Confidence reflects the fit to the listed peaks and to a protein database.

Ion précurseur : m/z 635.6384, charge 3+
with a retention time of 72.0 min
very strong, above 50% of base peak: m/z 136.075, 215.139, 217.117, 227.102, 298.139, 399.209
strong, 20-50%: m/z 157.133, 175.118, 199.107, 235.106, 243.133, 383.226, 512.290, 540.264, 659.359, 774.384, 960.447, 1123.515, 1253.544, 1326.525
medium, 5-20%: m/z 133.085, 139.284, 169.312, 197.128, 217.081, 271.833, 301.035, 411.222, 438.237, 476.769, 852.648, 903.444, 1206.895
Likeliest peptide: IEPEAIEYGEN[Deamidated]FISHR
ID confidence: secure, 99%
Alternatives: none in contention
Mods: deamidation on N11
Calculated monoisotopic mass: 1903.8952 Da
Error: -1.0 ppm
Share of listed intensity explained: 66%
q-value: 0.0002
Order taken from the database: I1-E2, P3-A5, I6-E7, G9-E10, S14-H15
Peaks accounted for: [(298.14, "int PEA"), (227.10, "int EP"), (215.14, "a2"), (399.21, "y3"), (136.08, "immonium Y"), (659.36, "y5"), (774.38, "y6"), (175.12, "y1"), (1123.52, "y9"), (960.45, "y8"), (243.13, "b2"), (512.29, "y4"), (199.11, "int EP-CO"), (540.26, "b5"), (411.22, "int PEAI")]

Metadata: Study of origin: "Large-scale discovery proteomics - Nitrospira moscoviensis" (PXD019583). The biological source of the sample is Nitrospira moscoviensis. Sample details: run type: fraction series; strain: M-1; genome: NZ_CP011801.1; material: cells; medium: NOB mineral salts medium with nitrite; setting: membrane bioreactor, steady state; extract: soluble protein fraction, high pH reversed-phase fractionated; fraction: high pH fraction 3. Digest: trypsin. These spectra were measured on Q Exactive.